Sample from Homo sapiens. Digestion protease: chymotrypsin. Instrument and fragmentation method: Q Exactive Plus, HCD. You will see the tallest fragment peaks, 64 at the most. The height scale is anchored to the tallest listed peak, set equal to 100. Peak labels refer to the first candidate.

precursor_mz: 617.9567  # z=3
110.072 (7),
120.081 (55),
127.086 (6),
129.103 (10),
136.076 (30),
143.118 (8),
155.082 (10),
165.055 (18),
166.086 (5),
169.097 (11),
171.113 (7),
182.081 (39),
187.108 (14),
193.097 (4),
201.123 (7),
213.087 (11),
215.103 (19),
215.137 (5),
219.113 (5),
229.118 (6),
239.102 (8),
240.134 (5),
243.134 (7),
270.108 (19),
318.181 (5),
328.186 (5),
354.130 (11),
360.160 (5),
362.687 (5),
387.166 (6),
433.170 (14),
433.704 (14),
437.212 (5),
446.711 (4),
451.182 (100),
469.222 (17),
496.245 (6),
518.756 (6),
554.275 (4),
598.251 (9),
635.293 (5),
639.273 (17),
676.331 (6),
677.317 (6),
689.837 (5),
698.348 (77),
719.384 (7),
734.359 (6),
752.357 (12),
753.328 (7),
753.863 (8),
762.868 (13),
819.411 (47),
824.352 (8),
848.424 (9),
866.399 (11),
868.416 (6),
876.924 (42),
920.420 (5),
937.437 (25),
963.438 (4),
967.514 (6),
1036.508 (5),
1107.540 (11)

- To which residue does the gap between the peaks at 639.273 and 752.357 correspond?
  The residue mass of leucine or isoleucine (L/I) is 113.084, which matches the gap of 113.084.

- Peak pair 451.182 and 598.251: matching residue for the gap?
  Gap: 147.069 | Match: phenylalanine (F) | Residue mass: 147.068

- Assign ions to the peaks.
  182.081 is y1+ +Y | 239.102 is y2+ +G | 354.130 is y3+ +N(+0.98) | 451.182 is y4+ +P | 598.251 is y5+ +F | 171.113 is b2+ +IG | 437.212 is b4+ +HE | 219.113 is b4++ | 639.273 is b6+ +SD | 752.357 is b7+ +I | 866.399 is b8+ +N | 433.704 is b8++ | 937.437 is b9+ +A | 469.222 is b9++ | 1036.508 is b10+ +V | 518.756 is b10++ | 1107.540 is b11+ +A | 554.275 is b11++ | 433.170 is y4-H2O+ | 143.118 is a2+ | 201.123 is int(DI-CO) | 213.087 is int(PN(+0.98)) | 229.118 is int(DI) | 270.108 is int(PN(+0.98)G) | 318.181 is int(VAF) | 110.072 is H immonium | 120.081 is F immonium | 136.076 is Y immonium

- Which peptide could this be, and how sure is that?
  {"IGHESDINAVAFFPN(+0.98)GY": "98%"}

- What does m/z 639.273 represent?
  m/z 639.273 is b6+: the first 6 residues (IGHESD), charge 1+.